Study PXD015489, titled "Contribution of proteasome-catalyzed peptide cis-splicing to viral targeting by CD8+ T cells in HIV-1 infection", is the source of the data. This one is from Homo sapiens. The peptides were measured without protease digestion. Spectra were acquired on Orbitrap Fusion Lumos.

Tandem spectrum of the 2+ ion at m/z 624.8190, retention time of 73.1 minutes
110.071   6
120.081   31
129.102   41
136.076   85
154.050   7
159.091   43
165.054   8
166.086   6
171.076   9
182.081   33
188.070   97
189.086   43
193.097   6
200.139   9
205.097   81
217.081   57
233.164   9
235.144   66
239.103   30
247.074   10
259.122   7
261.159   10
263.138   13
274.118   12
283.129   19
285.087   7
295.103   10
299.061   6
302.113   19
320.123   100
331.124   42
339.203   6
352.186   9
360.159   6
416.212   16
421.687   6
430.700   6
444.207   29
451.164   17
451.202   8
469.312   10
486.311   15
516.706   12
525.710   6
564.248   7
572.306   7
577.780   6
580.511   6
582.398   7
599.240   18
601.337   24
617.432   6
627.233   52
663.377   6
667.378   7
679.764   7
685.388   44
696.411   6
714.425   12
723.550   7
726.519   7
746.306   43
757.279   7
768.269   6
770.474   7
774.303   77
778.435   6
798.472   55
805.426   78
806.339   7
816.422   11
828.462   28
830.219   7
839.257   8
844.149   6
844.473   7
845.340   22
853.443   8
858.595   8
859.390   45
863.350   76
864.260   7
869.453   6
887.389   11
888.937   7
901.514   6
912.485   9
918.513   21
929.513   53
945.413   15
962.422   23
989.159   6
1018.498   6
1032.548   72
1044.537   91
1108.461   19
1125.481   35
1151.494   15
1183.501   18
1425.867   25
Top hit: SENIKLLMDW
Confidence: near certain
Competing matches: n/a
Chemical formula: C56H89N13O17S
Precursor error: +1.2 ppm
Share of listed intensity explained: 41%
Protein: Abnormal spindle-like microcephaly-associated protein (ASPM, Q8IZT6)
Neutral mass: 1247.623 Da
Stretches of unproven order: S1-E2
Assignments: [(159.09, "immonium W"), (189.09, "a2"), (205.10, "y1"), (217.08, "b2"), (302.11, "y2-H2O"), (320.12, "y2"), (331.12, "b3"), (360.16, "int(LMD)"), (416.21, "a4"), (444.21, "b4"), (451.16, "y3"), (469.31, "int(NIKL)"), (486.31, "int(KLLM)"), (564.25, "y4"), (572.31, "b5"), (667.38, "b6-H2O"), (685.39, "b6"), (770.47, "a7"), (798.47, "b7"), (805.43, "y6"), (901.51, "a8"), (912.49, "b8-NH3"), (918.51, "y7"), (929.51, "b8"), (1032.55, "y8"), (1044.54, "b9")]